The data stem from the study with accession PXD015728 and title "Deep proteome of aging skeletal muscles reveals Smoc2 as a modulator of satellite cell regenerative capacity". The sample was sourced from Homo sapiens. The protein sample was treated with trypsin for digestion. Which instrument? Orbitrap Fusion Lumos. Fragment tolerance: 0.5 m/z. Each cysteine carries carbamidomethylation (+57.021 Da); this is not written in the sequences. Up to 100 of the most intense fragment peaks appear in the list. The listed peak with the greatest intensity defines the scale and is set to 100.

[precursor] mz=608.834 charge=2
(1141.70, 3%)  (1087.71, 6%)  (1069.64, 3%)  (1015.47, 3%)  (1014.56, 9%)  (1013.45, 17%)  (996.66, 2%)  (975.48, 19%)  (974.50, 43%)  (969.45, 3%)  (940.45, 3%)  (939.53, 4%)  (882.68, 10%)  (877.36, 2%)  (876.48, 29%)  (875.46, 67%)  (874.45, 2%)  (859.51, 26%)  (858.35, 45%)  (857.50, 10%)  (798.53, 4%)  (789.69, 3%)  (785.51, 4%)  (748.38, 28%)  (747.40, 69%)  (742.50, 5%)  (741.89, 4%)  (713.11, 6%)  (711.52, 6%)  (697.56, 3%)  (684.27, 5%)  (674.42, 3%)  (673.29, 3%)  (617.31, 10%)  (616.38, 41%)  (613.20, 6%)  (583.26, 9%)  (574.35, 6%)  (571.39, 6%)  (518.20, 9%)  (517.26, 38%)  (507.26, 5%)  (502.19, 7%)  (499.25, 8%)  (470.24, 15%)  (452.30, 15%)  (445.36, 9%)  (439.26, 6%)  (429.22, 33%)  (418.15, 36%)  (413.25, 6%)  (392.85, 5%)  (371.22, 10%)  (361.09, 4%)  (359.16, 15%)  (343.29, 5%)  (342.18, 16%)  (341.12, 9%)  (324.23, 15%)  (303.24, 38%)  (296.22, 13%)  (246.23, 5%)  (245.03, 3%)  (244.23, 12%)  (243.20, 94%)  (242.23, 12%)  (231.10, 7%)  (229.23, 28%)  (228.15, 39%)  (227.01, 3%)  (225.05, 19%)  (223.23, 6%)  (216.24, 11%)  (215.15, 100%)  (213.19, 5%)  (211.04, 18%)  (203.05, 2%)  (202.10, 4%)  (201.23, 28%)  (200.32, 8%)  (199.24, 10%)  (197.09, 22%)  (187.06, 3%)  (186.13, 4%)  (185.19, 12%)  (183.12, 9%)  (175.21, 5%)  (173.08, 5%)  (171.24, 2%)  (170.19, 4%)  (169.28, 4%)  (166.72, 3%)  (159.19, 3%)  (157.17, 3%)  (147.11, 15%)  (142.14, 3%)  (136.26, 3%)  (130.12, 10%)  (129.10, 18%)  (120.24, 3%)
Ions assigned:
147.11 y1 +K
246.23 y2 +V
303.24 y3 +G
418.15 y4 +D
517.26 y5 +V
616.38 y6 +V
747.40 y7 +M
875.46 y8 +Q
974.50 y9 +V
1087.71 y10 +L
243.20 b2 +EL
342.18 b3 +V
470.24 b4 +Q
129.10 y1-H2O
228.15 y2-H2O
499.25 y5-H2O
857.50 y8-H2O
1069.64 y10-H2O
225.05 b2-H2O
324.23 b3-H2O
452.30 b4-H2O
583.26 b5-H2O
215.15 a2
518.20 y5 iso1
617.31 y6 iso1
748.38 y7 iso1
876.48 y8 iso1
975.48 y9 iso1
Proposed peptides:
- ELVQMVVDGVK 99%
Molecular formula: C53H93N13O17S | Calculated mass: 1215.6533 Da | Bonds covered: 10 of 10 | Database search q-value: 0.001 | Protein match: Creatine kinase B-type (CKB, P12277) | Location: 348-358 | Protein's organism: Homo sapiens | Observed mass: 1215.653 Da | Residues the ladder does not order: none